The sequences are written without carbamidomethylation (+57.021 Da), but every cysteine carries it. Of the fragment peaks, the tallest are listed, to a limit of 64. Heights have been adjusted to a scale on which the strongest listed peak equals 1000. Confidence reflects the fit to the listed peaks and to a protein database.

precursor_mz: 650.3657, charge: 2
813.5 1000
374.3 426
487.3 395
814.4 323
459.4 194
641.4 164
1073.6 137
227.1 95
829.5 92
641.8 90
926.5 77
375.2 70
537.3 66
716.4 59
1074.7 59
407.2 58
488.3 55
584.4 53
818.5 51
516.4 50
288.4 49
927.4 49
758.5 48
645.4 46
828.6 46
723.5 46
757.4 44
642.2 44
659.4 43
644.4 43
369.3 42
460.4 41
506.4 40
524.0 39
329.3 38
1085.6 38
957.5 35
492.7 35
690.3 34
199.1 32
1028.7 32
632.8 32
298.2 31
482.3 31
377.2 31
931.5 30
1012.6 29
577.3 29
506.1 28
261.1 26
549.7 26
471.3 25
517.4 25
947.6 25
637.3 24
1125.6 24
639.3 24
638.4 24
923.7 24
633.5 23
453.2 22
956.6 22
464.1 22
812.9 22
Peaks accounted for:
199.1: a2
227.1: b2
298.2: b3
369.3: b4
377.2: y3
482.3: b5
506.4: y4
577.3: y5
641.4: prec-H2O++
690.3: y6
723.5: b7
818.5: y7
923.7: b9
931.5: y8
1073.6: y10
1074.7: y10 iso1
1125.6: b11
Candidate: LLAALQLAESDR - fairly confident
Mods: none; Monoisotopic mass: 1298.7194 Da; Mass error: -2.0 ppm; Intensity explained: 18%; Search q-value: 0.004; Protein match: WW domain-containing protein (AB1Y20_021507, A0AB34JIV3); Residues: 671-682; Organism: Prymnesium parvum; Observed mass: 1298.717 Da

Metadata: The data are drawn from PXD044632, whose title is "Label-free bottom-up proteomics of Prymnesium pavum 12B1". Sample: Prymnesium parvum. The sample: strain: 12B1; material: lyophilized cell pellet; extract: tryptic peptides (urea/SDS lysate). Proteolysis: trypsin. Recorded with CID fragmentation (instrument: Orbitrap Fusion). MS2 resolution: low (0.5 m/z tolerance).